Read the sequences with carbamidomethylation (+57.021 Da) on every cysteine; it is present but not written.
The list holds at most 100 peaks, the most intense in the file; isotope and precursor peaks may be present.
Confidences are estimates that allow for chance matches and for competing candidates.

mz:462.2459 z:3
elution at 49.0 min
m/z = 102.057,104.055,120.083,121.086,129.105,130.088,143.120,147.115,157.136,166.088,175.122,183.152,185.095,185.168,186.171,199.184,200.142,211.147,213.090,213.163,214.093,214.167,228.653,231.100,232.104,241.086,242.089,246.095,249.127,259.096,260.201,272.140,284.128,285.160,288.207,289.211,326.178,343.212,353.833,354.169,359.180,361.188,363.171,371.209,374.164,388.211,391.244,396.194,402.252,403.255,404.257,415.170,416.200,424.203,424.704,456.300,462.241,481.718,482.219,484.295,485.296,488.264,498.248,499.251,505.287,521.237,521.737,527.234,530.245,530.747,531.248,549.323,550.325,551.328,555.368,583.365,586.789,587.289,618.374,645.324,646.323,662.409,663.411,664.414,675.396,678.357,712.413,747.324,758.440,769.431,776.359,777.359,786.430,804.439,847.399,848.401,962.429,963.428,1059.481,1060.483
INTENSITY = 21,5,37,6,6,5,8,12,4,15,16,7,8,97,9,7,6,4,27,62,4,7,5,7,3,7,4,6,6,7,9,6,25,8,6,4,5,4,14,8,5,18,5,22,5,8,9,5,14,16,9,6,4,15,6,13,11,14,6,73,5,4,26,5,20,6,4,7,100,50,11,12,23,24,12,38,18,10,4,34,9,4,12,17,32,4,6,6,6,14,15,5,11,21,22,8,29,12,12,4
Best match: VILPDAMFHGER (confident)
Modifications: none | Calculated monoisotopic mass: 1383.6969 Da | Neutral mass: 1383.716 Da
Annotated peaks:
102.06: Imm-E
104.06: Imm-M
120.08: Imm-F
121.09: Imm-F iso1
175.12: y1
185.17: a2
186.17: a2 iso1
213.16: b2
214.17: b2 iso1
284.13: int. PDA
326.18: int. LPD
353.83: y9+++
354.17: y9+++ iso1
361.19: y3
415.17: int. PDAM
424.20: y7++
424.70: y7++ iso1
481.72: y8++
482.22: y8++ iso1
498.25: y4
499.25: y4 iso1
521.24: y9-H2O++
521.74: y9-H2O++ iso1
530.25: y9++
530.75: y9++ iso1
531.25: y9++ iso2
586.79: y10++
587.29: y10++ iso1
645.32: y5
646.32: y5 iso1
776.36: y6
777.36: y6 iso1
847.40: y7
848.40: y7 iso1
962.43: y8
963.43: y8 iso1
1059.48: y9
1060.48: y9 iso1
Probably mixed in: DRVIVEGINMIK [z=3] - y1 147.12, y2 260.20, b2 272.14, b3 371.21, y3 391.24, b4 484.30, y4 505.29, b5 583.37, y5 618.37, y6 675.40, b6 712.41, b7 769.43, y7 804.44

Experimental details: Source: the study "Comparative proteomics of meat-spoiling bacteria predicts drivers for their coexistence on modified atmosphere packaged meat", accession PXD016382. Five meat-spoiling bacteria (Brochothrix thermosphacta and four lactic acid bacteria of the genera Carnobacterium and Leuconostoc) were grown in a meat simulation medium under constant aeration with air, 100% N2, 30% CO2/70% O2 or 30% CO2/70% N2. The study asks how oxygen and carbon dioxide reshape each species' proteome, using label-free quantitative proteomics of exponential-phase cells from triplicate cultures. Recorded for this sample: material: bacterial cells; medium: meat simulation medium; time: exponential growth phase. Cleaved with trypsin. The spectra come from Q Exactive HF-X, and fragmentation was by HCD.